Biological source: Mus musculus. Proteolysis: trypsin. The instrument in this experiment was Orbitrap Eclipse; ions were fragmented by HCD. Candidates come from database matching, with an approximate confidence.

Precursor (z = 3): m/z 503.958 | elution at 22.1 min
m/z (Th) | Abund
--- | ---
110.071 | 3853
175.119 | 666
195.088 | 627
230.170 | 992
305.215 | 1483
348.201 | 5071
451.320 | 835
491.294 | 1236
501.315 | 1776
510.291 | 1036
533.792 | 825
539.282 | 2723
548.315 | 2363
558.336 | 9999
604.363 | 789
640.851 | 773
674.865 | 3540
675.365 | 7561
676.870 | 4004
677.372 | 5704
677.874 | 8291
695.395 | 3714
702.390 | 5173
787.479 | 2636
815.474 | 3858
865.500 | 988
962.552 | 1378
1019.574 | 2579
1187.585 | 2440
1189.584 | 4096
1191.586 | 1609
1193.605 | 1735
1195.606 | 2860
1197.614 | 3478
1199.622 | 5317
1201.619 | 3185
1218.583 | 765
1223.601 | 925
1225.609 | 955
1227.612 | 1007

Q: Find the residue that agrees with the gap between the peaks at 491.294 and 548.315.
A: That is a gap of 57.021, so it matches glycine (G) (residue mass 57.021).

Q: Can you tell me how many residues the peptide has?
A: Its length is 12 residues.

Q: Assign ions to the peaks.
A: 175.119 y1+, 501.315 y5+, 558.336 y6+, 695.395 y7+, 348.201 y7++, 865.500 y9+, 962.552 y10+, 1019.574 y11+, 510.291 y11++, 491.294 b1+, 548.315 b2+, 702.390 b4+, 815.474 b5+, 533.792 b8++, 787.479 a5+, 110.071 imm(H), 305.215 cleaved tag

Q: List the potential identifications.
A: [TMTpro]-WGPGLHGGIVGR
P(correct): 0.99
Alternatives: nothing close